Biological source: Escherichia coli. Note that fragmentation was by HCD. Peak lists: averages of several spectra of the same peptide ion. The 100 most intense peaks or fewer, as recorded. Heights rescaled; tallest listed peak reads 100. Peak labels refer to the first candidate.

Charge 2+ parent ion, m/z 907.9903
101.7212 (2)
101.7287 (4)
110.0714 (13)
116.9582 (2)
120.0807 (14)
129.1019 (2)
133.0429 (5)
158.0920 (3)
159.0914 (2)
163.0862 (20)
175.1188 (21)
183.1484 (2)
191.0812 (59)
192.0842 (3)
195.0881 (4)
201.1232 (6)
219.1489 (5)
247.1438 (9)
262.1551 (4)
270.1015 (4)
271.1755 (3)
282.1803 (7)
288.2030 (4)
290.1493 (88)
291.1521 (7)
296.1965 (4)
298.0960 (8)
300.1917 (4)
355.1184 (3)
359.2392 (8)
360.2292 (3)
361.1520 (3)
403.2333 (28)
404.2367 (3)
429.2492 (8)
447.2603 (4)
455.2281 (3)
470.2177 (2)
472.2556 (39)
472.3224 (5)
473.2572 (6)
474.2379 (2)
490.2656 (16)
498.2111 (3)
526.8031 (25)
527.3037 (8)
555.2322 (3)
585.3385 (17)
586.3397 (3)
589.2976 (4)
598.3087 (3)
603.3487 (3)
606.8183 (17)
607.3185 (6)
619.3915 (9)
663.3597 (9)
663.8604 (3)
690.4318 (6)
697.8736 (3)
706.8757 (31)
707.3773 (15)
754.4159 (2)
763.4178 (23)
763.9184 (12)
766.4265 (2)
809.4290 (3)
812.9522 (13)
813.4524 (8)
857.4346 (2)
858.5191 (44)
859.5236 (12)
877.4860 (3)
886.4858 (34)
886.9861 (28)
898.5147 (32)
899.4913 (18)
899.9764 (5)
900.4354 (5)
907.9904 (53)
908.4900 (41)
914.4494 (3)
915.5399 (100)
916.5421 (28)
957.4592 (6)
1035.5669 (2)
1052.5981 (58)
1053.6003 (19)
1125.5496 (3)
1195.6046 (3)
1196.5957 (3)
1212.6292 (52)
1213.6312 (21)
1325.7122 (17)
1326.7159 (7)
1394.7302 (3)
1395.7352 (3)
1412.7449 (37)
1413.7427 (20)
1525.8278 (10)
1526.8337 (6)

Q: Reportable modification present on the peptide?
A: Yes, modified as follows: carbamylation on the N-terminus and carbamidomethylation on C6.

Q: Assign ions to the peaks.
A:
y1 +R 175.1188
y2 +L 288.2030
y3 +A 359.2392
y4 +L 472.3224
y5 +F 619.3915
y6 +A 690.4318
y8 +PA 858.5191
y9 +G 915.5399
y10 +H 1052.5981
y10²⁺ 526.8031
y11 +C[Carbamidomethyl] 1212.6292
y11²⁺ 606.8183
y12 +L 1325.7122
y12²⁺ 663.3597
y13 +S 1412.7449
y13²⁺ 706.8757
y14 +I 1525.8278
y14²⁺ 763.4178
y15²⁺ +V 812.9522
b1 +[Carbamyl]-F 191.0812
b2 +V 290.1493
b3 +I 403.2333
b4 +S 490.2656
b5 +L 603.3487
b7 +C[Carbamidomethyl]H 900.4354
b8 +G 957.4592
b10 +PA 1125.5496
y1-NH3 158.0920
y2-NH3 271.1755
y9-NH3 898.5147
y10-NH3 1035.5669
y11-NH3 1195.6046
y11-NH3²⁺ 598.3087
y13-H2O 1394.7302
y13-H2O²⁺ 697.8736
y14-H2O²⁺ 754.4159
b4-H2O 472.2556
b5-H2O 585.3385
a1 163.0862
a2 262.1551
precursor²⁺ 907.9904
internal HG 195.0881
internal IS 201.1232
internal C[Carbamidomethyl]H-CO 270.1015
internal VIS-H2O 282.1803
internal C[Carbamidomethyl]H 298.0960
internal VIS 300.1917
internal C[Carbamidomethyl]HG 355.1184
internal SLC[Carbamidomethyl] 361.1520
internal ISLC[Carbamidomethyl] 474.2379
internal SLC[Carbamidomethyl]H 498.2111
immonium H 110.0714
immonium F 120.0807
immonium C(cam) 133.0429
b1+i 192.0842
b2+i 291.1521
b3+i 404.2367
b4-H2O+i 473.2572
y10²⁺+i 527.3037
b5-H2O+i 586.3397
y11²⁺+i 607.3185
y12²⁺+i 663.8604
y13²⁺+i 707.3773
y14²⁺+i 763.9184
y15²⁺+i 813.4524
y8+i 859.5236
precursor²⁺+i 908.4900
y9+i 916.5421
y10+i 1053.6003
y11-NH3+i 1196.5957
y11+i 1213.6312
y12+i 1326.7159
y13-H2O+i 1395.7352
y13+i 1413.7427
y14+i 1526.8337

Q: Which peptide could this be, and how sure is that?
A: [Carbamyl]-FVISLC[Carbamidomethyl]HGPAAFLALR [0.99]